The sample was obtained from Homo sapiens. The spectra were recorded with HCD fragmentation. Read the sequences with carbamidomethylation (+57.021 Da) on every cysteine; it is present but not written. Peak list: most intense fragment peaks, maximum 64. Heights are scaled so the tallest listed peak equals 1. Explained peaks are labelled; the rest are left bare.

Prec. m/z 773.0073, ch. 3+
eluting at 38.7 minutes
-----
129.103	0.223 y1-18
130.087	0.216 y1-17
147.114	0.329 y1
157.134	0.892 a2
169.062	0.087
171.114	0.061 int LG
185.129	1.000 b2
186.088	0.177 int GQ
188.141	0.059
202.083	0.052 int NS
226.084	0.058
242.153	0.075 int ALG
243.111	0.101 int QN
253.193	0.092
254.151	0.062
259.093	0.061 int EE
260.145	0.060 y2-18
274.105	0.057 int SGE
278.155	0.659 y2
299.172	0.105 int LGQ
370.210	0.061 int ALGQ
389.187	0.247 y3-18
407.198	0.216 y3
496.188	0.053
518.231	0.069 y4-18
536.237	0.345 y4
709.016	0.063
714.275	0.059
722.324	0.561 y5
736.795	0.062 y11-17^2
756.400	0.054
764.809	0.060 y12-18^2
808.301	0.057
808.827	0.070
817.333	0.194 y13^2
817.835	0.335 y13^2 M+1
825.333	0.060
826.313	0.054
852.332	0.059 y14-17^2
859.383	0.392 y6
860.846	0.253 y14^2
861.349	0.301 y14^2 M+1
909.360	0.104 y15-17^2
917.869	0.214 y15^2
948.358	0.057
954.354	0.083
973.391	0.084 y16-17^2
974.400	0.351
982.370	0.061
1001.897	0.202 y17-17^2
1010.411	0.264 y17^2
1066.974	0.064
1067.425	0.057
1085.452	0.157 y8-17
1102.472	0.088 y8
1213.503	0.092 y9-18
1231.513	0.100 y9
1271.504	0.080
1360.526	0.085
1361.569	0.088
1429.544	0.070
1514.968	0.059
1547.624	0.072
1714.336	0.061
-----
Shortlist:
1. IALGQNSSGEEEQDHWEEMK - high
PTMs: none
Chemical formula: C96H145N27O38S
Mass error: +1.6 ppm
Share of listed intensity explained: 81%
Cleavages seen: 13 of 19
Protein's organism: Homo sapiens